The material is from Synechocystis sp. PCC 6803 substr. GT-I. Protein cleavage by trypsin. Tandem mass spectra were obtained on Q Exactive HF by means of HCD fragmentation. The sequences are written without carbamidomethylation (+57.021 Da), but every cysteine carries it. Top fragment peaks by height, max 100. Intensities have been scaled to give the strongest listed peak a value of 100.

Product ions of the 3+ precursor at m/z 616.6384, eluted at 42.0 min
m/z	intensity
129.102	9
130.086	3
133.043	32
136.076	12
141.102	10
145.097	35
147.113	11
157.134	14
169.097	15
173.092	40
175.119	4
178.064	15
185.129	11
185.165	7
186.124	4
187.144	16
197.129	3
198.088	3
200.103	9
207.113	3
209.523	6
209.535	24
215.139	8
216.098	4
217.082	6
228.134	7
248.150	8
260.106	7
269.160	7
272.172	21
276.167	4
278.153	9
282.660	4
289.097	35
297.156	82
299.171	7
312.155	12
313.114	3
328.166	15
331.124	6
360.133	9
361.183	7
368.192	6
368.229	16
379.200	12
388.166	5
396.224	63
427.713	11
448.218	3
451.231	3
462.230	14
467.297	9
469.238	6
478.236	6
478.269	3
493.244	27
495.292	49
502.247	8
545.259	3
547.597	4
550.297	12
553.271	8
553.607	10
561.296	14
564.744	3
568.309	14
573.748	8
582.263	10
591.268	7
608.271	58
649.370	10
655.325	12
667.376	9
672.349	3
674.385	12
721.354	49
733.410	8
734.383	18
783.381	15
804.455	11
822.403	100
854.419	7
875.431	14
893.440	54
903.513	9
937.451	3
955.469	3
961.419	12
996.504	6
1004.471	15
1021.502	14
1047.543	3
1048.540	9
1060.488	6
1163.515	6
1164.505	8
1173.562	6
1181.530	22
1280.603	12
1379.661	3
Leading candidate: ATPAQVVCQATIDNTMK
Certainty: confident
Modified residues: only the fixed ones; Elemental formula: C76H130N22O27S2; Precursor mass error: +0.9 ppm; Matched intensity: 70%; Bonds covered: 13 of 16; Protein's organism: Synechocystis sp.
Peaks accounted for: y7 at 822.403; internal PAQ at 297.156; internal PAQV at 396.224; y5 at 608.271; y8 at 893.440; y6 at 721.354; internal PAQVV at 495.292; b2 at 173.092; a2 at 145.097; internal CQ at 289.097; immonium C(cam) at 133.043; y4 at 493.244; y10 at 1181.530; internal TI-CO at 187.144; internal PA at 169.097; y9-NH3 at 1004.471; y8-H2O at 875.431; b6 at 568.309; y9 at 1021.502; y3 at 379.200; internal PAQVVC at 655.325; b6-H2O at 550.297; y11 at 1280.603; y1 at 147.113; b7-H2O at 649.370; y10-H2O²⁺ at 582.263; internal PA-CO at 141.102; b7 at 667.376; y1-H2O at 129.102; internal AQ at 200.103; y2 at 278.153; internal CQA at 360.133; y10-NH3 at 1164.505; y9-H2O²⁺ at 502.247; internal TI at 215.139; internal AQV at 299.171; internal VC at 260.106; y10²⁺ at 591.268; internal QV at 228.134; y6²⁺ at 361.183; internal DNT at 331.124; y10-H2O at 1163.515; b5 at 469.238; internal VCQ at 388.166; internal NT at 216.098; b9 at 955.469; b5-H2O at 451.231; b9-H2O at 937.451; internal NT-H2O at 198.088; internal TI-H2O at 197.129; y1-NH3 at 130.086; y12 at 1379.661; internal DNT-H2O at 313.114